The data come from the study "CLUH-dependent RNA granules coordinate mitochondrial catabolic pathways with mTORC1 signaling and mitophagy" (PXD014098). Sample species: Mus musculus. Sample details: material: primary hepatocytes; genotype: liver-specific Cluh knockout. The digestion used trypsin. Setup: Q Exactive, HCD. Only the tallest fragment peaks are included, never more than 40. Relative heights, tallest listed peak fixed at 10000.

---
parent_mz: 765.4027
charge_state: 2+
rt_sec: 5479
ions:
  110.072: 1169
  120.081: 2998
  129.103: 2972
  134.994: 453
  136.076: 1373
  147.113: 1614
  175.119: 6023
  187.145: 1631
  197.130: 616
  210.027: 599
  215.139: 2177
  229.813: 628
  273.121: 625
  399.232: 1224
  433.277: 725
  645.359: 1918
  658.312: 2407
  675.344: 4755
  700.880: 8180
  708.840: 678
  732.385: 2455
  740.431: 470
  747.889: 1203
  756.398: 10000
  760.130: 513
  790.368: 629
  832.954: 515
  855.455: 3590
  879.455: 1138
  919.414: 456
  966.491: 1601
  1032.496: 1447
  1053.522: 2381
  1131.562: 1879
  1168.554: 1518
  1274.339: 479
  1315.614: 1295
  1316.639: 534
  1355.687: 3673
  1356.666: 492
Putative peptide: ELRVLEDNSALDR, probability 99%
Modifications: none; Calculated monoisotopic mass: 1528.7845 Da; Explained intensity: 60%; Bonds covered: 7 of 12; Taxon: Mus musculus
Ions assigned:
* 175.119 = y1
* 675.344 = y6
* 790.368 = y7
* 919.414 = y8
* 1032.496 = y9
* 1131.562 = y10
* 700.880 = y12++
* 399.232 = b3
* 740.431 = b6
* 855.455 = b7
* 1355.687 = b12
* 273.121 = y2-NH3
* 658.312 = y6-NH3
* 215.139 = a2
* 756.398 = parent-H2O++